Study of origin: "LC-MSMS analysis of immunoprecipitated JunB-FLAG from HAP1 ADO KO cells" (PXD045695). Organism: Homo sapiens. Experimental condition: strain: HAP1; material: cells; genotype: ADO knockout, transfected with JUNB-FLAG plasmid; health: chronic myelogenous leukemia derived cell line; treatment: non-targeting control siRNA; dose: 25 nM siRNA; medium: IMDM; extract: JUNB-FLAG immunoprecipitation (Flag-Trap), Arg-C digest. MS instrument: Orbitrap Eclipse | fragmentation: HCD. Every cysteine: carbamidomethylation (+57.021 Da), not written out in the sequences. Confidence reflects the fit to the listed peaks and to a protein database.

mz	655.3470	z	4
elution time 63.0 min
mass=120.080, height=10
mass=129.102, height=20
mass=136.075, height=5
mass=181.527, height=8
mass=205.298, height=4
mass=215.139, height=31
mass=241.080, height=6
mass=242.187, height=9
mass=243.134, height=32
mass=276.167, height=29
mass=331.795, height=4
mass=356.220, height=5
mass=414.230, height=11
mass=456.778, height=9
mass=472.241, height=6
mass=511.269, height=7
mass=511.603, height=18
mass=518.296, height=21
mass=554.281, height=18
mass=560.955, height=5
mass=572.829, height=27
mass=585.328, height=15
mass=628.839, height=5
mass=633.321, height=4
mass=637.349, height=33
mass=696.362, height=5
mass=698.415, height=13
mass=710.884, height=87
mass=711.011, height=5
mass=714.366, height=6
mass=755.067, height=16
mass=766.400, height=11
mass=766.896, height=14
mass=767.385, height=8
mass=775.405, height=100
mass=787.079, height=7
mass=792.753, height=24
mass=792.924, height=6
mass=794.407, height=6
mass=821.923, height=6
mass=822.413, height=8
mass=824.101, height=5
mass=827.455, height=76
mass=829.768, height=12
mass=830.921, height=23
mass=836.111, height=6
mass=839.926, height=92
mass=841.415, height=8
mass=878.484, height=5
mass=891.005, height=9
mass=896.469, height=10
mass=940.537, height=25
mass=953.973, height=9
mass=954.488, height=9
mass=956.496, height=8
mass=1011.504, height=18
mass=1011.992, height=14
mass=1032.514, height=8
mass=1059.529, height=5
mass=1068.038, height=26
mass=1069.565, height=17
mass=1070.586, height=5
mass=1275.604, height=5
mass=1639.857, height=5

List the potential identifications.
LELKLDDIEEFENIRKDLETR
Confidence: 0.99

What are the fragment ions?
- 276.167: y2
- 518.296: y4
- 633.321: y5
- 572.829: y9^2
- 637.349: y10^2
- 710.884: y11^2
- 775.405: y12^2
- 839.926: y13^2
- 896.469: y14^2
- 953.973: y15^2
- 1011.504: y16^2
- 1068.038: y17^2
- 755.067: y18^3
- 792.753: y19^3
- 243.134: b2
- 356.220: b3
- 827.455: b7
- 414.230: b7^2
- 940.537: b8
- 628.839: y10-NH3^2
- 766.400: y12-H2O^2
- 766.896: y12-NH3^2
- 830.921: y13-H2O^2
- 1059.529: y17-NH3^2
- 215.139: a2
- 242.187: internal-LK
- 472.241: internal-KLDD
- 120.080: imm(F)